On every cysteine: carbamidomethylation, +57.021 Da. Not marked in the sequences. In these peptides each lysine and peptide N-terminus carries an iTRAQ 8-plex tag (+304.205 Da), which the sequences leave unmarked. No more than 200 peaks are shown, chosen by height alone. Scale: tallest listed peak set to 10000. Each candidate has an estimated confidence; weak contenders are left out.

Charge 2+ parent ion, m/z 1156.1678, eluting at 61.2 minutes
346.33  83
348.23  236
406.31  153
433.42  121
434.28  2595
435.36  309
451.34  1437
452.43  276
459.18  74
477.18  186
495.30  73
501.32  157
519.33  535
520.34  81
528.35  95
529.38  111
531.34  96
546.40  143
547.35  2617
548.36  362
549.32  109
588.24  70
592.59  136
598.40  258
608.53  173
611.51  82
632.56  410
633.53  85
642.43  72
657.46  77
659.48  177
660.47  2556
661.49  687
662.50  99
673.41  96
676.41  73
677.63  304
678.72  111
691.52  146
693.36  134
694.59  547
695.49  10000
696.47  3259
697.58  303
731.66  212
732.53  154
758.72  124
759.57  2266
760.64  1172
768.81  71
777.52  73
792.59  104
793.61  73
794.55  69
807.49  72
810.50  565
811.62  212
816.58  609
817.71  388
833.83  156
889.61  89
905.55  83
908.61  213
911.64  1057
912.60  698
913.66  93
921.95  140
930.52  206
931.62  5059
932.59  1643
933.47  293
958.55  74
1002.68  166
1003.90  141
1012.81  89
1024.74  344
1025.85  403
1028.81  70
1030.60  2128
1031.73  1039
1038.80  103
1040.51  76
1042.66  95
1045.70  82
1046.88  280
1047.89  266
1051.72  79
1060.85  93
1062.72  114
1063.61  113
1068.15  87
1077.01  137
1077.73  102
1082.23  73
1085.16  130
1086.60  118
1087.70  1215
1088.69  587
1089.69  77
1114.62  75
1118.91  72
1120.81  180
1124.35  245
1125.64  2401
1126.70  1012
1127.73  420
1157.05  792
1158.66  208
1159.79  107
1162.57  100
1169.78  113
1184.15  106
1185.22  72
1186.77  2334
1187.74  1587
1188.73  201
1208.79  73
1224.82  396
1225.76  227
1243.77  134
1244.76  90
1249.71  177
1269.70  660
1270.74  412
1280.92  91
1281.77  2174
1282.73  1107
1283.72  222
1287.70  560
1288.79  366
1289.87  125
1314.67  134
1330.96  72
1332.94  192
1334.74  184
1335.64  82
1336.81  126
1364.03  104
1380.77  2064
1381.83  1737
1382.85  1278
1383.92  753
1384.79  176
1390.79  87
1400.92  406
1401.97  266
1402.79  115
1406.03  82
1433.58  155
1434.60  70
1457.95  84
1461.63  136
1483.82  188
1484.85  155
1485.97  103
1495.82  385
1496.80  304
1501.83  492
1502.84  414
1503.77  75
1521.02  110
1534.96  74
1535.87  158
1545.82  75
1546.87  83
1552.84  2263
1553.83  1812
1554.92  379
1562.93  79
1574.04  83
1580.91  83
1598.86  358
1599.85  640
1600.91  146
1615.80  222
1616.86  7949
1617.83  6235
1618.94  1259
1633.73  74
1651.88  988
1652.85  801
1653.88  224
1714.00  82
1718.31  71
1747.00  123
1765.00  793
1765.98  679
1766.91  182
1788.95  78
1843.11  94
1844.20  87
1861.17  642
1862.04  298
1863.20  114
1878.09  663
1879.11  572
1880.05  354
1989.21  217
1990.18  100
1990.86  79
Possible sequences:
#1 EILVGDVGVTITDPFK, 0.99
Modifications: only the fixed ones
Monoisotopic mass: 2310.3296 Da
Share of listed intensity explained: 78%
Cleavages seen: 15 of 15
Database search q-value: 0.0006
Precursor neutral mass: 2310.321 Da
Peak assignments:
695.49: y3
1616.86: b13
1617.83: b13+i
931.62: b6
696.47: y3+i
547.35: b2
434.28: b1
660.47: b3
1125.64: y7
1186.77: b9
759.57: b4
1552.84: y12
1281.77: y9
1030.60: b7
1380.77: y10
1553.83: y12+i
1381.83: y10+i
932.59: b6+i
1187.74: b9+i
451.34: y1
1087.70: b8
760.64: b4+i
1282.73: y9+i
911.64: y5
1031.73: b7+i
1126.70: y7+i
1651.88: y13
1652.85: y13+i
1765.00: y14
912.60: y5+i
661.49: b3+i
1765.98: y14+i
1878.09: y15
1269.70: b10-H2O
816.58: b5
1088.69: b8+i
1879.11: y15+i
810.50: y4
1287.70: b10
519.33: a2
1501.83: b12
1502.84: b12+i
1270.74: b10-H2O+i
1400.92: b11
1224.82: y8
817.71: b5+i
1495.82: y11
1288.79: b10+i
548.36: b2+i
1598.86: b13-H2O
1024.74: y6
435.36: b1+i
1496.80: y11+i
452.43: y1+i
1401.97: b11+i
598.40: y2
1225.76: y8+i
811.62: y4+i
731.66: a4

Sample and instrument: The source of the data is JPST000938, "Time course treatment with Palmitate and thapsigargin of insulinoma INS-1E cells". Source organism: Rattus rattus. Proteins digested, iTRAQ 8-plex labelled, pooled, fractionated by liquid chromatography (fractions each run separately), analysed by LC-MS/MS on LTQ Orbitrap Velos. Recorded for this sample: material: INS-1E insulinoma cells; strain: INS-1E. Protease for the digest: trypsin. Acquisition: CID on LTQ Orbitrap Velos. Fragments were measured at unit resolution, so match them within 0.5 m/z.